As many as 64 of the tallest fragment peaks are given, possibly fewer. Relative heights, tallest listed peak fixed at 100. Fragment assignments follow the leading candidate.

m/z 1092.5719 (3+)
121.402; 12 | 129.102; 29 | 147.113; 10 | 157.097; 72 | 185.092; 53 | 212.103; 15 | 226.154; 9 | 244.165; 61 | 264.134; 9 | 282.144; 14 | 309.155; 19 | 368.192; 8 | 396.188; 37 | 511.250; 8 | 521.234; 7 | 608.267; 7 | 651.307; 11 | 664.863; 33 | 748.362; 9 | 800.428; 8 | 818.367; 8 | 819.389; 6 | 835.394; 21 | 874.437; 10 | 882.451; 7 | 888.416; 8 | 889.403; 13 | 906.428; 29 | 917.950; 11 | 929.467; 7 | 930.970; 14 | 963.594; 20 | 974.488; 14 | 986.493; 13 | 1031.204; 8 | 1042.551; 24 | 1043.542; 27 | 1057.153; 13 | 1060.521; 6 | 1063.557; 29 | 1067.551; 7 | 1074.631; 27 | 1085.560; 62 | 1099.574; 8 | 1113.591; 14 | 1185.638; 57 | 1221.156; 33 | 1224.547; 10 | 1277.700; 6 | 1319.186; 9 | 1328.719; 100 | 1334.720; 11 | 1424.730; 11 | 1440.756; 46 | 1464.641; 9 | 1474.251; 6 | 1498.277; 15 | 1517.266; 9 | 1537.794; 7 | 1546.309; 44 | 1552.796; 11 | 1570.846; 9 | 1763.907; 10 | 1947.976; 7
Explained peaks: {"147.11": "y1 +K", "244.17": "y2 +P", "1328.72": "y12", "664.86": "y12 2+", "1570.85": "y14 +EI", "1185.64": "y22 2+", "1221.16": "y23 2+ +A", "1277.70": "y24 2+ +I", "1334.72": "y25 2+ +N", "1440.76": "y27 2+ +PD", "1546.31": "y29 2+ +PN", "1031.20": "y29 3+", "1063.56": "y30 3+ +P", "185.09": "b2 +SP", "282.14": "b3 +P", "396.19": "b4 +N", "608.27": "b6 +PD", "835.39": "b8 +NI", "906.43": "b9 +A", "917.95": "b18 2+", "1947.98": "b19 +I", "974.49": "b19 2+", "129.10": "y1-H2O", "226.15": "y2-H2O", "1537.79": "y29-NH3 2+", "264.13": "b3-H2O", "818.37": "b8-NH3", "888.42": "b9-H2O", "889.40": "b9-NH3", "157.10": "a2", "368.19": "a4", "212.10": "internal PN", "309.16": "internal PPN", "511.25": "internal PDNIA", "521.23": "internal PPNPD", "651.31": "internal PNPDNI"}
Rank 1: SPPNPDNIAPGYSGPLKEIPPEKFNTTAVPK
Assignment confidence: fairly confident, 90%
PTMs: none | Formula: C149H231N37O46 | Monoisotopic mass: 3274.6874 Da | Mass error: +2.0 ppm | Matched intensity: 69% | Bonds covered: 13 of 30 | Taxon: Homo sapiens | Order taken from the database: P5-D6, P10-K17, P20-V29

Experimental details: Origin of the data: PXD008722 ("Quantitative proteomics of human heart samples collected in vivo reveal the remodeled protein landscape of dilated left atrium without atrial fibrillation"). The sample derives from Homo sapiens. Conditions of this sample: material: right atrium biopsy; clinical group: mitral valve regurgitation; fraction: 8. Enzyme used for proteolysis: trypsin. Fragmentation by HCD; spectra measured on Q Exactive.